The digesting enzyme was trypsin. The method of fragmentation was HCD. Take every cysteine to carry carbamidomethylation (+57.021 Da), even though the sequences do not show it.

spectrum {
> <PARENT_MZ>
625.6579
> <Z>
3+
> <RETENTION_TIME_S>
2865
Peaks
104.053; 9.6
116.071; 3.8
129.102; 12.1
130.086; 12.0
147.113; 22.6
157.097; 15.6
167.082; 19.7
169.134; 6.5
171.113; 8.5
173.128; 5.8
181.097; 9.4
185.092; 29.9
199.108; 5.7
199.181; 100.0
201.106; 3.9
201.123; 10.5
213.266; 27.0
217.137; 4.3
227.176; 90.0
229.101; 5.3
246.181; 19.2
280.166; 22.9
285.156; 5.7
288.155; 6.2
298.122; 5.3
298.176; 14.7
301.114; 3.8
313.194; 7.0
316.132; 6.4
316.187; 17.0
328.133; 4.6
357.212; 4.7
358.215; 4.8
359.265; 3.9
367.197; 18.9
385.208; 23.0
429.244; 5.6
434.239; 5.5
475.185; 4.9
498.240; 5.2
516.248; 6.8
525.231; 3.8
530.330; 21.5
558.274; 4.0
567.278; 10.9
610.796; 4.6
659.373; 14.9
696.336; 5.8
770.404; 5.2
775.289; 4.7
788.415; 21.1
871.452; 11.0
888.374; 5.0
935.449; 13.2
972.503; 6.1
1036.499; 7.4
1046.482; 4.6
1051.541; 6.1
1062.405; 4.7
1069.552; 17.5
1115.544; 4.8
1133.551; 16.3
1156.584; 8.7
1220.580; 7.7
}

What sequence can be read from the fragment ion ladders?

For precursor m/z 625.6579 and charge 3+: neutral mass 1873.952 Da.

y ions: C-terminus first, starting mass water plus a proton (19.018):
y1 147.113: +128.095 = K
y2 246.181: +99.068 = V
y3 359.265: +113.084 = L/I
y5 530.330: +171.065 = possibly G + N
y6 659.373: +129.043 = E
y7 788.415: +129.042 = E
y8 935.449: +147.034 = M(+15.99)
y9 1036.499: +101.050 = T
y10 1133.551: +97.052 = P
y11 1220.580: +87.029 = S
What is left from the last y ion to MH+: 654.38 = a gap, left open

The b series goes from the N-terminus, and its starting value is a proton (1.007):
b2 227.176: +226.169 = a gap consistent with L/I + L/I
b3 358.215: +131.039 = M

Between the cleavages of b 358.215 and y 1220.580, by the precursor mass: 297.17 = a gap, left open

Putting the steps together: [gap 226.169]M[gap 297.17]SPTM[Oxidation]EE[gap 171.065]LVK. This is not a full sequence. Leu and Ile weigh the same, so both are written L.

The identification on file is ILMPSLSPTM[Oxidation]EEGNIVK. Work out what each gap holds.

226.169: IL, 226.168 by calculation
297.17: PSL, 297.169 by calculation
171.065: GN, 171.064 by calculation
The whole peptide comes to 1873.953 Da, against 1873.952 measured.

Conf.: almost certain
Peaks accounted for:
mz,ion
199.18,a2
227.18,b2
185.09,internal-PS
385.21,internal-PSLS
280.17,internal-PSL-18
147.11,y1
530.33,y5
788.42,y7
167.08,internal-PS-18
246.18,y2
1069.55,b10-18
1133.55,y10
157.10,internal-PS-28
659.37,y6
298.18,internal-PSL
935.45,y8
129.10,y1-18
130.09,y1-17
871.45,y8-64
567.28,y10^2
201.12,internal-SL
104.05,Imm-M
181.10,internal-PT-18
1156.58,y11-64
171.11,internal-PT-28
1220.58,y11
1036.50,y9
316.13,internal-MPS
288.16,internal-SLS
972.50,y9-64
173.13,internal-SL-28
199.11,internal-PT
285.16,internal-GNI
298.12,internal-MPS-18
229.10,internal-MP
770.40,y7-18
475.19,internal-PTM[Oxidation]E
1115.54,y10-18
358.22,b3
610.80,y11^2
558.27,y10-18^2
201.11,internal-MP-28
359.27,y3
301.11,internal-EGN